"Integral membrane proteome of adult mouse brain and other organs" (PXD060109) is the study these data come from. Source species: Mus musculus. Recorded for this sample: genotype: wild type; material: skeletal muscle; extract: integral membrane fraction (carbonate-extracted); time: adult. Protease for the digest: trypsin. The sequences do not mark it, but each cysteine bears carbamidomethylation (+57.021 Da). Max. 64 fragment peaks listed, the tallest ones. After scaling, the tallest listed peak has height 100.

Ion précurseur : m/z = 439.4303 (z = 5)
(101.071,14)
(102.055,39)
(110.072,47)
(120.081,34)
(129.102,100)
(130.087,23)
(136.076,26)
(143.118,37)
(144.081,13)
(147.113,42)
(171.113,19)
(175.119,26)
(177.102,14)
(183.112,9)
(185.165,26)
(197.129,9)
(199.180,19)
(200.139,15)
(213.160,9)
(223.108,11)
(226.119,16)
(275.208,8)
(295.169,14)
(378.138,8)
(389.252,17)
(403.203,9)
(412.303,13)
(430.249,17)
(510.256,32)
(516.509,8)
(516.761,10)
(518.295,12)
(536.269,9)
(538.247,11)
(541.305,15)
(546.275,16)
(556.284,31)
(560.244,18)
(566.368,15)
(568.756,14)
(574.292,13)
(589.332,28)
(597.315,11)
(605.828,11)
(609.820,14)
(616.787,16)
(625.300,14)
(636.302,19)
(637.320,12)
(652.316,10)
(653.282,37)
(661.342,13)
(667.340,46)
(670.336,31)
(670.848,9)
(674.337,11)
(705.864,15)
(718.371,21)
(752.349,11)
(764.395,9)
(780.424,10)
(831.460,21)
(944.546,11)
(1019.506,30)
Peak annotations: y1 147.11, y2 275.21, y3 389.25, y4 518.30, y5 589.33, y5(2+) 295.17, y6 718.37, y7 831.46, y8 944.55, y9(2+) 541.31, y10(2+) 605.83, y12(2+) 705.86, y16(3+) 637.32, b2 171.11, b11(2+) 625.30, y1-H2O 129.10, y1-NH3 130.09, y10-NH3(2+) 597.32, y11-H2O(2+) 661.34, b11-NH3(2+) 616.79, a2 143.12, immonium E 102.06, immonium H 110.07
Hits:
  LGLRNDNAEEHLLEAENKK - 0.99
Mods: none | Elemental formula: C92H153N29O33 | Theoretical neutral mass: 2192.1186 Da | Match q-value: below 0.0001 | Protein match: B-cell receptor-associated protein 29 (Bcap29, Q61334) | Organism: Mus musculus | Observed mass: 2192.115 Da